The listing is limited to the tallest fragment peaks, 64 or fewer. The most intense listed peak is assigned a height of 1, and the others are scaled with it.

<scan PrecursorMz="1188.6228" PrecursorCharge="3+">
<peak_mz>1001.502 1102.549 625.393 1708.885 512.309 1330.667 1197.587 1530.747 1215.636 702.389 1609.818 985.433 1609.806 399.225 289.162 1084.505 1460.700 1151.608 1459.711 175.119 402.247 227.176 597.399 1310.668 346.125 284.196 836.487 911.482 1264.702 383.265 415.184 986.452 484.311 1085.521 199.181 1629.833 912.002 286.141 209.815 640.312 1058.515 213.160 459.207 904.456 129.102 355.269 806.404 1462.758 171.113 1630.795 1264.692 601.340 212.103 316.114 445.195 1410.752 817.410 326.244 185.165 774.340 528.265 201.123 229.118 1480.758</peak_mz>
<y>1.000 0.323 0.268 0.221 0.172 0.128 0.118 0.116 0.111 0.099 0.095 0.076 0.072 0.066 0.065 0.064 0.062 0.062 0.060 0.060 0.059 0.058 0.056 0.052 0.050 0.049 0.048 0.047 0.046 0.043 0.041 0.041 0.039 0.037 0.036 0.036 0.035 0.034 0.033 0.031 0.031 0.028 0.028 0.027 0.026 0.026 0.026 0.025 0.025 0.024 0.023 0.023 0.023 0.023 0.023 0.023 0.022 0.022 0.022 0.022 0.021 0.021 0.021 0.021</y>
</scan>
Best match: LLGVEIPNPSMISEEVIIVAEDLTPSDTAQLNR
Estimated probability: 99%
Also possible: -
Modified residues: none; Calculated mass: 3562.8440 Da; Explained intensity: 82%; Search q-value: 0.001; Observed mass: 3562.847 Da; Peptide ends: one end was not made by the enzyme; Order taken from the database: P7-N8, P9-M11, S13-E15, I17-V19, A29-Q30
Matched peaks:
- y9, 1001.502
- y10, 1102.549
- b6, 625.393
- b16, 1708.885
- b5, 512.309
- y12, 1330.667
- y14, 1530.747
- y11, 1215.636
- y6, 702.389
- b15, 1609.818
- internal-LGVE, 399.225
- y2, 289.162
- b11, 1151.608
- y13, 1459.711
- y1, 175.119
- y3, 402.247
- b2, 227.176
- a6, 597.399
- internal-SEE, 346.125
- b3, 284.196
- b8, 836.487
- b12, 1264.702
- b4, 383.265
- internal-VAED, 415.184
- a5, 484.311
- y10-NH3, 1085.521
- a2, 199.181
- internal-GVE, 286.141
- internal-PNPSMI, 640.312
- internal-VI, 213.160
- internal-ISEE, 459.207
- y8, 904.456
- a4, 355.269
- y15-H2O^2, 806.404
- b14-H2O, 1462.758
- internal-LG, 171.113
- y5, 601.340
- internal-PN, 212.103
- internal-AED, 316.114
- internal-SEEV, 445.195
- y7, 817.410
- internal-VII, 326.244
- internal-VI-CO, 185.165
- internal-IS, 201.123
- internal-VE, 229.118

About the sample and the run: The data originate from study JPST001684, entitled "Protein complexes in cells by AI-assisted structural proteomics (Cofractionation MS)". Species of origin: Bacillus subtilis subsp. subtilis str. 168. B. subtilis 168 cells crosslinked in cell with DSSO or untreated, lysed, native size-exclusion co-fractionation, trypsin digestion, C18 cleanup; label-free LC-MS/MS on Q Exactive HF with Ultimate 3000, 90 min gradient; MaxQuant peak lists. Sample conditions: strain: 168. For digestion, trypsin was used.